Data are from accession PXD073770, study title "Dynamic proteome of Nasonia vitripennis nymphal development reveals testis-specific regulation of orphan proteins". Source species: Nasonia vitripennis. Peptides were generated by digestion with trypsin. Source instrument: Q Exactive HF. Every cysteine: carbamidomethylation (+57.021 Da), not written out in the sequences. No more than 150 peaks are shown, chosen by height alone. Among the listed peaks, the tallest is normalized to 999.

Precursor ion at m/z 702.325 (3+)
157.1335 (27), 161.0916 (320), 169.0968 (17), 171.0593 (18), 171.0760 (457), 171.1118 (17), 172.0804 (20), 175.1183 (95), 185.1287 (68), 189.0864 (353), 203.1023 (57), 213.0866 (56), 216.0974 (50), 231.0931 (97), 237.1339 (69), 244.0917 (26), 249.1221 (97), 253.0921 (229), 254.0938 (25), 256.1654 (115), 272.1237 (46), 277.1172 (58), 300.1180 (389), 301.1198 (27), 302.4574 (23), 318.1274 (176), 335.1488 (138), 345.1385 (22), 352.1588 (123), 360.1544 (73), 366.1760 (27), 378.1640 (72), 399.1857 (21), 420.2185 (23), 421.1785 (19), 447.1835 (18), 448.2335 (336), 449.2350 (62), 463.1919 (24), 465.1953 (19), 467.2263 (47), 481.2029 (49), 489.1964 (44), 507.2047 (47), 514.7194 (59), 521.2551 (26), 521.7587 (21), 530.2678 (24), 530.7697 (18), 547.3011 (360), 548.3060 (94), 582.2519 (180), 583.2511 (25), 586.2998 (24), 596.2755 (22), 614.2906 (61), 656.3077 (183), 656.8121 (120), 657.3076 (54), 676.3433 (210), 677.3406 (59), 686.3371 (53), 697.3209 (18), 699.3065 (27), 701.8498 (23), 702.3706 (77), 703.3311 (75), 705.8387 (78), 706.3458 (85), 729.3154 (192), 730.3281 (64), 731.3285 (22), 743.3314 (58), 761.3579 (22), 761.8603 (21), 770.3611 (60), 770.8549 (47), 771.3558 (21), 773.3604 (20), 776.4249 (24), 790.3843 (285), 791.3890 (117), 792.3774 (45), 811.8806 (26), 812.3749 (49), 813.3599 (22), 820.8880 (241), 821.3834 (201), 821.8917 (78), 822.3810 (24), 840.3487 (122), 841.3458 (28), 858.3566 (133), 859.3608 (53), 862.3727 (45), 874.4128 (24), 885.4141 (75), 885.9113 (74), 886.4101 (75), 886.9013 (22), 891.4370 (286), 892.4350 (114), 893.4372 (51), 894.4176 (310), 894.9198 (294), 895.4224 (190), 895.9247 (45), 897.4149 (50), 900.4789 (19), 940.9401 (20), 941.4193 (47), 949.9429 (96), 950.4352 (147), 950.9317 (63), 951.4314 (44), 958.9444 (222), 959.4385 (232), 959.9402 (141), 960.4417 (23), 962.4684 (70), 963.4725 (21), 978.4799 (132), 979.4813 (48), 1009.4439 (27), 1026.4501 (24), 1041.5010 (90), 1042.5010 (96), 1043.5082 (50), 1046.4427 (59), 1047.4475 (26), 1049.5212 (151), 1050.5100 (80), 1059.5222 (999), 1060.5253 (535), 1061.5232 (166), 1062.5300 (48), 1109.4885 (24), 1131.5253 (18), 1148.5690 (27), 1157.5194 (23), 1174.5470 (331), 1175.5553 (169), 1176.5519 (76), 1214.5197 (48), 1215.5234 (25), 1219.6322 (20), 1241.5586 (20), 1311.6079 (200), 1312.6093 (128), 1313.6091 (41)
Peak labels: [(175.1183, "y_1"), (335.1488, "y_2"), (448.2335, "y_3"), (547.3011, "y_4"), (676.3433, "y_5"), (790.3843, "y_6"), (891.4370, "y_7"), (962.4684, "y_8"), (1059.5222, "y_9"), (530.2678, "y_9^2"), (1174.5470, "y_10"), (1311.6079, "y_11"), (656.3077, "y_11^2"), (705.8387, "y_12^2"), (770.3611, "y_13^2"), (820.8880, "y_14^2"), (894.4176, "y_15^2"), (958.9444, "y_16^2"), (189.0864, "b_2"), (318.1274, "b_3"), (465.1953, "b_4"), (1046.4427, "b_9"), (1214.5197, "b_11"), (773.3604, "y_6-17"), (874.4128, "y_7-17"), (1041.5010, "y_9-18"), (1042.5010, "y_9-17"), (521.2551, "y_9-18^2"), (1157.5194, "y_10-17"), (697.3209, "y_12-17^2"), (761.3579, "y_13-18^2"), (811.8806, "y_14-18^2"), (812.3749, "y_14-17^2"), (885.4141, "y_15-18^2"), (949.9429, "y_16-18^2"), (950.4352, "y_16-17^2"), (171.0760, "b_2-18"), (300.1180, "b_3-18"), (447.1835, "b_4-18"), (514.7194, "b_9-18^2"), (161.0916, "a_2"), (169.0968, "int. PA"), (213.0866, "int. DP"), (216.0974, "int. TN"), (237.1339, "int. VH"), (244.0917, "int. NE"), (249.1221, "int. FT"), (253.0921, "int. HD"), (277.1172, "int. EF"), (345.1385, "int. TNE"), (352.1588, "int. VHD"), (360.1544, "int. TEF-18"), (366.1760, "int. EVH"), (378.1640, "int. TEF"), (421.1785, "int. HDPA"), (467.2263, "int. TEVH"), (481.2029, "int. EVHD"), (507.2047, "int. EFTE"), (172.0804, "b_2-18+i"), (254.0938, "int. HD+i"), (301.1198, "b_3-18+i"), (449.2350, "y_3+i"), (521.7587, "y_9-18^2+i"), (530.7697, "y_9^2+i"), (548.3060, "y_4+i"), (656.8121, "y_11^2+i"), (657.3076, "y_11^2+2i"), (677.3406, "y_5+i"), (706.3458, "y_12^2+i"), (761.8603, "y_13-18^2+i"), (791.3890, "y_6+i"), (821.3834, "y_14^2+i"), (821.8917, "y_14^2+2i"), (885.9113, "y_15-18^2+i"), (886.4101, "y_15-18^2+2i"), (892.4350, "y_7+i"), (893.4372, "y_7+2i"), (894.9198, "y_15^2+i"), (895.4224, "y_15^2+2i"), (895.9247, "y_15^2+3i"), (950.9317, "y_16-17^2+i"), (951.4314, "y_16-17^2+2i"), (959.4385, "y_16^2+i"), (959.9402, "y_16^2+2i"), (960.4417, "y_16^2+3i"), (963.4725, "y_8+i"), (1043.5082, "y_9-17+i"), (1047.4475, "b_9+i"), (1060.5253, "y_9+i"), (1061.5232, "y_9+2i"), (1062.5300, "y_9+3i"), (1175.5553, "y_10+i"), (1176.5519, "y_10+2i"), (1215.5234, "b_11+i"), (1312.6093, "y_11+i"), (1313.6091, "y_11+2i")]
Plausible peptides:
1) STEFTEVHDPATNEVICR (0.99)
PTMs: only the fixed ones
Molecular formula: C88H137N25O33S
Bonds covered: 16 of 17
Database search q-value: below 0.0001
Observed mass: 2103.953 Da
Another precursor seems to contribute: ALAVASDGSIVSASR, 2+, precursor 702.38. Ions: b_2 185.1287, b_3 256.1654, y_4 420.2185, y_8 776.4249, y_10 978.4799, y_11 1049.5212, y_13 1219.6322